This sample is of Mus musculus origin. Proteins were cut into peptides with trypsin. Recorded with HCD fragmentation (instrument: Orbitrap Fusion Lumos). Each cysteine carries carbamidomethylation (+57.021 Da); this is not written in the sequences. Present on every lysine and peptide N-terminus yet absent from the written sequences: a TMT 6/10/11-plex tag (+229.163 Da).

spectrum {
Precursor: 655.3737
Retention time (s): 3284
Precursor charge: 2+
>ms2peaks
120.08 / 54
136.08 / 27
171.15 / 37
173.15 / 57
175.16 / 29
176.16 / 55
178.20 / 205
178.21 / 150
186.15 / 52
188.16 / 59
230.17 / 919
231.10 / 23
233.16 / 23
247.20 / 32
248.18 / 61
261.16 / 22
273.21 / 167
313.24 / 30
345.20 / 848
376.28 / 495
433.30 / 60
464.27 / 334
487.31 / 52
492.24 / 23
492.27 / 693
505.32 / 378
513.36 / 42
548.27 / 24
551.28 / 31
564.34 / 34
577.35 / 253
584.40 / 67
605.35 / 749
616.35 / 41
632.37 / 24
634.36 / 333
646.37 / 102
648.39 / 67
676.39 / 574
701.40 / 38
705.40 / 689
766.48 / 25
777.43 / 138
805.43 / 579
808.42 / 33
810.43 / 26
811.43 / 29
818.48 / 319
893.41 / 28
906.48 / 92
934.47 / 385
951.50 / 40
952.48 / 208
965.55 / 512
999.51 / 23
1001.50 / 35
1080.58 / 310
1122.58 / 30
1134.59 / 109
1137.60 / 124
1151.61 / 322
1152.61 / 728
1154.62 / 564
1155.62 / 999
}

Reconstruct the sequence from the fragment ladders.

The precursor appears at m/z 655.3737 with charge 2+; its neutral mass is 1308.733 Da.

Take water plus a proton (19.018) as the start and read the y series from the C-terminus:
y1 376.28: +357.26 = K(+229.16)
y2 505.32: +129.04 = E
y3 634.36: +129.04 = E
y4 705.40: +71.04 = A
y5 818.48: +113.08 = L/I
y6 965.55: +147.07 = F
Interval from the last y ion to the full peptide (MH+): 344.19 = D with the terminal +229.16

b ions, from the N-terminus, starting at a proton (1.007):
b1 345.20: +344.19 = D with the terminal +229.16
b2 492.27: +147.07 = F
b3 605.35: +113.08 = L/I
b4 676.39: +71.04 = A
b5 805.43: +129.04 = E
b6 934.47: +129.04 = E
Between the last b ion and the whole peptide (MH+ - H2O): 357.26 = K(+229.16)

The matched peptide is DFLAEEK, calculated mass 1308.733 Da. The mass differences alone cannot distinguish L from I.

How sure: near certain
Fragment matches: 376.28 = y1, 505.32 = y2, 634.36 = y3, 705.40 = y4, 818.48 = y5, 965.55 = y6, 345.20 = b1, 492.27 = b2, 605.35 = b3, 676.39 = b4, 805.43 = b5, 934.47 = b6, 487.31 = y2-18, 616.35 = y3-18, 464.27 = a2, 577.35 = a3, 648.39 = a4, 777.43 = a5, 906.48 = a6, 646.37 = precursor-18(2+), 233.16 = int. FL-28, 261.16 = int. FL, 120.08 = imm(F), 230.17 = tag ion